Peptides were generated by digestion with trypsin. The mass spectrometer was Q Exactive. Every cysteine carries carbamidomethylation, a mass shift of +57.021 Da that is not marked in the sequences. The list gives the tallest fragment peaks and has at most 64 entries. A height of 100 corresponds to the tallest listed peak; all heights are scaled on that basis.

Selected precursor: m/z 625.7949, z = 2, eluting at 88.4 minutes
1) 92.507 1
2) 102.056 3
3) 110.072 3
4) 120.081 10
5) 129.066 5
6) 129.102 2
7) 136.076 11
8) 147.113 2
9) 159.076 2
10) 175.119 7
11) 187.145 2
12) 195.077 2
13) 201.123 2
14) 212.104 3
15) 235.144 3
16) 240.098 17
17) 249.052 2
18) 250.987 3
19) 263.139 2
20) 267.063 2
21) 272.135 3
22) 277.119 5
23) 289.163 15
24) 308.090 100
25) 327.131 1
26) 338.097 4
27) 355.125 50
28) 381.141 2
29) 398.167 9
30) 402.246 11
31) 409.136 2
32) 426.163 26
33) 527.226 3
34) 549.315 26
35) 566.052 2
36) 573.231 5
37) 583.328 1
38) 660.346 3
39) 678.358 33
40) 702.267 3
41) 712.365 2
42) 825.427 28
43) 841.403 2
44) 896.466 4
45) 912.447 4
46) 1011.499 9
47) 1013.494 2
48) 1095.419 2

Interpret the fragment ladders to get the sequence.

The precursor ion at m/z 625.7949 carries charge 2+, so its neutral mass is 1249.575 Da.

Take water plus a proton (19.018) as the start and read the y series from the C-terminus:
y1 175.119: +156.101 = R
y2 289.163: +114.044 = N
y3 402.246: +113.083 = L/I
y4 549.315: +147.069 = F
y5 678.358: +129.043 = E
y6 825.427: +147.069 = F
y7 896.466: +71.039 = A
y8 1011.499: +115.033 = D
Remainder from the last y ion to MH+: 239.08 = a gap, left open

b series, read from the N-terminus, beginning at a proton (1.007):
b(n) 240.098: +239.091 = a gap, left open
b(n) 355.125: +115.027 = D
b(n) 426.163: +71.038 = A
b(n) 573.231: +147.068 = F
b(n) 702.267: +129.036 = E

The steps fix [239.091]DAFEFLNR, where a mass stands for residues that they leave open. Leu and Ile weigh the same, so both are written L.

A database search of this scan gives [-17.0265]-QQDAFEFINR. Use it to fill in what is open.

[-17.0265]-QQ weighs 239.091, for the gap of 239.091.
Its calculated mass is 1249.573 Da, and the precursor gives 1249.575.

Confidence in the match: 99%
Assignments: Imm-E = 102.056; Imm-F = 120.081; y1 = 175.119; a2 = 212.104; b2 = 240.098; y2-NH3 = 272.135; int. FE = 277.119; y2 = 289.163; a3 = 327.131; b3-NH3 = 338.097; b3 = 355.125; a4 = 398.167; y3 = 402.246; b4-NH3 = 409.136; b4 = 426.163; y4 = 549.315; b5 = 573.231; y5-H2O = 660.346; y5 = 678.358; b6 = 702.267; y6 = 825.427; y7 = 896.466; y8 = 1011.499